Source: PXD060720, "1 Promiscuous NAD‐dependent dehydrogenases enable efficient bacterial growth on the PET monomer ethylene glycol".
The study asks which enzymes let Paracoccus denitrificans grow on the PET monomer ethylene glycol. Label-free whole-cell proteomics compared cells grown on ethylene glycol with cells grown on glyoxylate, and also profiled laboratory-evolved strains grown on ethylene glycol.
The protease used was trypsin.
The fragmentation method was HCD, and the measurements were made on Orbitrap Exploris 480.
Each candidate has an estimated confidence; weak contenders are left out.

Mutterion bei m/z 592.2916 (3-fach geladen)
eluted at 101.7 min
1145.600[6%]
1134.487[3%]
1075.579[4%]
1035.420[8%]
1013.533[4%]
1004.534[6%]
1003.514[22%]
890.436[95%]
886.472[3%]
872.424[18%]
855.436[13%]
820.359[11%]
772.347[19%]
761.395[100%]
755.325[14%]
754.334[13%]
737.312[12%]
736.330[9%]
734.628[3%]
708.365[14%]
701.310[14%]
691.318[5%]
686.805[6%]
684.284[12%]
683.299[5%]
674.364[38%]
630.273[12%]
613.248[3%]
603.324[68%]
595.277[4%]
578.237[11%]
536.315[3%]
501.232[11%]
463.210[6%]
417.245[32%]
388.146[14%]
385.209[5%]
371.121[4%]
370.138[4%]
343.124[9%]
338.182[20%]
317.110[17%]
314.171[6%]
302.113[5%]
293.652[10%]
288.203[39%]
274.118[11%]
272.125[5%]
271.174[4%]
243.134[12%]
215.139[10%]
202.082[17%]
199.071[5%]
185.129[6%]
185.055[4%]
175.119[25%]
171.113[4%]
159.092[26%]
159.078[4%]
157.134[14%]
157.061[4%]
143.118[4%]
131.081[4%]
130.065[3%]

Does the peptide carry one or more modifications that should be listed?
No, there is none to report.

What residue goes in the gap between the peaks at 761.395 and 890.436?
Taking the difference yields 129.041, in agreement with glutamate (E), residue mass 129.043.

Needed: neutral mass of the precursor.
1773.853 Da; that is (m/z − 1.00728) times 3.

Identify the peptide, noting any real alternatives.
SNDALEAAIESAWEIR
Match probability: 99%
Runners-up: nothing close

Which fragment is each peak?
mz,ion
131.081,internal SA-CO
157.134,internal AL-CO
159.078,internal SA
159.092,imm(W)
175.119,y1
185.055,b2-NH3
185.129,internal AL
202.082,b2
215.139,internal LE-CO
243.134,internal LE
271.174,y2-NH3
272.125,internal EAA
288.203,y2
293.652,y4-NH3^2+
314.171,internal ALE
317.110,b3
370.138,b4-H2O
371.121,b4-NH3
385.209,internal ALEA
388.146,b4
417.245,y3
501.232,b5
603.324,y4
613.248,b6-NH3
630.273,b6
674.364,y5
683.299,b7-H2O
684.284,b7-NH3
701.310,b7
754.334,b8-H2O
755.325,b8-NH3
761.395,y6
772.347,b8
872.424,y7-H2O
890.436,y7
1003.514,y8
1145.600,y10